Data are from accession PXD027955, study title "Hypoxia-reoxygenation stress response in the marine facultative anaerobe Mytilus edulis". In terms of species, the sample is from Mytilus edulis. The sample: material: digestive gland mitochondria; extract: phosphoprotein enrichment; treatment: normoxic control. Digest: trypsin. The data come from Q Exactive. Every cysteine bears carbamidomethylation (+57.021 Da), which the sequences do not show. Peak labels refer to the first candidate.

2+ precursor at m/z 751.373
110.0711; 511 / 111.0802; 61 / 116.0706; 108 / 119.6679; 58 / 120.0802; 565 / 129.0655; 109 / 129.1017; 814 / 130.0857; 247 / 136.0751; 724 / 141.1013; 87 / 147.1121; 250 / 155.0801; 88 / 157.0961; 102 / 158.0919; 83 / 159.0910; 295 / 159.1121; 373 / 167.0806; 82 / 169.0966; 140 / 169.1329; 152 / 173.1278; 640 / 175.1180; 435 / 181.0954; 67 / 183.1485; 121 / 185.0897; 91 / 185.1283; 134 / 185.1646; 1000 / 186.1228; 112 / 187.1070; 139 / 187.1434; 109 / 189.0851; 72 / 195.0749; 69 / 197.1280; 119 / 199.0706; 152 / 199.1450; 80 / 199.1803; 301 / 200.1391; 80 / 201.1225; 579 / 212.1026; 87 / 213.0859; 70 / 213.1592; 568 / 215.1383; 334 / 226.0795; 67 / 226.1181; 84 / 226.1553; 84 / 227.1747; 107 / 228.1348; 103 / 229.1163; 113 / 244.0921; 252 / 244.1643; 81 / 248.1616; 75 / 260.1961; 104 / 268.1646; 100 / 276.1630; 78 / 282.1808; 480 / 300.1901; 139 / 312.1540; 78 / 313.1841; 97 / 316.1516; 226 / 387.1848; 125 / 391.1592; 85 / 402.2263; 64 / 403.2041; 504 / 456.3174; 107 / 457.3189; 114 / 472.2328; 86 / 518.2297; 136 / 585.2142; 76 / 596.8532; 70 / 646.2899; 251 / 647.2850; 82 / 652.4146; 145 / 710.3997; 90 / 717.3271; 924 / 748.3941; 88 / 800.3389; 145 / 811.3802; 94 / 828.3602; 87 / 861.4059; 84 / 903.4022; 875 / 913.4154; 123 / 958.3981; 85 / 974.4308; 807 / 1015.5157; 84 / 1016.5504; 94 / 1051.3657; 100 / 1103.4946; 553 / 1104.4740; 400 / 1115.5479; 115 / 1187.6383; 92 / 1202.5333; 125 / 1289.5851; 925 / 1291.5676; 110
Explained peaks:
175.1180 y1
403.2041 y4
518.2297 y5
646.2899 y6
717.3271 y7
903.4022 y8
974.4308 y9
1103.4946 y10
1202.5333 y11
1289.5851 y12
213.1592 b2
300.1901 b3
158.0919 y1-NH3
282.1808 b3-H2O
185.1646 a2
316.1516 internal SVE
387.1848 internal SVEA
159.0910 immonium W
Best match: IVSVEAWAQDNGGR
Match confidence: 99%
Also possible: -
Molecular formula: C64H100N20O22
Explained intensity: 42%
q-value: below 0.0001
Stretches of unproven order: I1-V2, N11-G13